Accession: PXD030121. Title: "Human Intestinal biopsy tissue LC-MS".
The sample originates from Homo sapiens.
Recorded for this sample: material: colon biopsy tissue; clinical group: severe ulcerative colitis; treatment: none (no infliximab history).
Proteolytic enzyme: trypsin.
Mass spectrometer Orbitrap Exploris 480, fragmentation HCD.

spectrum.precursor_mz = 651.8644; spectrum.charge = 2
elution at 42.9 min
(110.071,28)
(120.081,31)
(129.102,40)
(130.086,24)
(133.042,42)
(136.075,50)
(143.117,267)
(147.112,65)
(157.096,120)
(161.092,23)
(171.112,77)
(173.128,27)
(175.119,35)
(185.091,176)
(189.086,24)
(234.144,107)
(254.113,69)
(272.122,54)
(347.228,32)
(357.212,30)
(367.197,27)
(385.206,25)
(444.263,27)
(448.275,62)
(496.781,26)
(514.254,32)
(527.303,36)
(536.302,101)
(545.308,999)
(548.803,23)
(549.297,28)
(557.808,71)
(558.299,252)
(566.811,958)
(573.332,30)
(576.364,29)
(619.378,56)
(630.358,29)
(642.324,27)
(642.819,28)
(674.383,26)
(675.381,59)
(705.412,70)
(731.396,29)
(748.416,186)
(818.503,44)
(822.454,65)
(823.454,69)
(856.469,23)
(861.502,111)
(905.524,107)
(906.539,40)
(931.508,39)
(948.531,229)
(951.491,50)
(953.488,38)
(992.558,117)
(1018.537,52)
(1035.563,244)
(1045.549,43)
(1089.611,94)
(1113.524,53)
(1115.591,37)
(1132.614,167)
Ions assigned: 147.11 (y1), 234.14 (y2), 347.23 (y3), 448.28 (y4), 619.38 (y5), 748.42 (y6), 861.50 (y7), 948.53 (y8), 1035.56 (y9), 1132.61 (y10), 566.81 (y10++), 171.11 (b2), 129.10 (y1-H2O), 130.09 (y1-NH3), 731.40 (y6-NH3), 931.51 (y8-NH3), 1018.54 (y9-NH3), 1115.59 (y10-NH3), 557.81 (y10-H2O++), 558.30 (y10-NH3++), 143.12 (a2), 157.10 (int. PS-CO), 185.09 (int. PS), 254.11 (int. PSS-H2O), 272.12 (int. PSS), 385.21 (int. LPSS)
Proposed peptide: GLPSSIEK[Carbamyl]TISK
Match confidence: 90%
Mods: carbamylation on K8
Error: -3.7 ppm
Backbone bonds with an ion: 10 of 11
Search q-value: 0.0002
Protein match: Immunoglobulin heavy constant gamma 4 (IGHG4, P01861)
Location: 207-218
Neutral mass: 1301.714 Da